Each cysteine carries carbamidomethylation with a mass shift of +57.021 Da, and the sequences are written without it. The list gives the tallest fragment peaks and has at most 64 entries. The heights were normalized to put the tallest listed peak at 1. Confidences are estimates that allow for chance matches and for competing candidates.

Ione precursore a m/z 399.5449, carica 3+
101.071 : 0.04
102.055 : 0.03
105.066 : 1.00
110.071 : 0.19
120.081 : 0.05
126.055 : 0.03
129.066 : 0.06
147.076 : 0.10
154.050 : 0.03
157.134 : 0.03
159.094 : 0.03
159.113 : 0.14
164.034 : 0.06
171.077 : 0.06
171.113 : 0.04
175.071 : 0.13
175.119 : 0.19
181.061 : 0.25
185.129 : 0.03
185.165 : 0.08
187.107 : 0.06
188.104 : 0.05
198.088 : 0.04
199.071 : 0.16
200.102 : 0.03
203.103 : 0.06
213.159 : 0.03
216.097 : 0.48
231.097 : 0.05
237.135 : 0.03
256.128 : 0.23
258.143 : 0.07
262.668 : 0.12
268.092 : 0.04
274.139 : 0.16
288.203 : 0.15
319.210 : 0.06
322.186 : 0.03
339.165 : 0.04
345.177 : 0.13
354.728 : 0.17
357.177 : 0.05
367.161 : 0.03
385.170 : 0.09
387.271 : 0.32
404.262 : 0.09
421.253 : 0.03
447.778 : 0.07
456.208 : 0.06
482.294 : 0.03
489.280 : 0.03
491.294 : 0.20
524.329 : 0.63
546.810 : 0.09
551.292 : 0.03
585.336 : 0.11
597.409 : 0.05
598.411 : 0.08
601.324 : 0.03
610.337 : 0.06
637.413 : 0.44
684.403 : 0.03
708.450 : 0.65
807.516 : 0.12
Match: TEIGWGHQIR
Confidence: 90%
Elemental formula: C53H81N17O15 | Theoretical neutral mass: 1195.6098 Da | Explained intensity: 10% | Bonds covered: 4 of 9 | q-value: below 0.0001
Peak annotations: 101.071 -> imm Q | 102.055 -> imm E | 110.071 -> imm H | 159.094 -> imm W | 175.119 -> y_1 | 203.103 -> a_2 | 231.097 -> b_2 | 288.203 -> y_2 | 610.337 -> y_5
Probably mixed in: SQSSVALHVLR, 3+, precursor 399.56. Ions: 216.097 -> b_2 | 387.271 -> y_3 | 524.329 -> y_4 | 637.413 -> y_5 | 708.450 -> y_6 | 807.516 -> y_7

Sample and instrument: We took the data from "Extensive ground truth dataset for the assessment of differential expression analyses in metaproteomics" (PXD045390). Protease used: trypsin. MS instrument: Orbitrap Exploris 480 | fragmentation: HCD.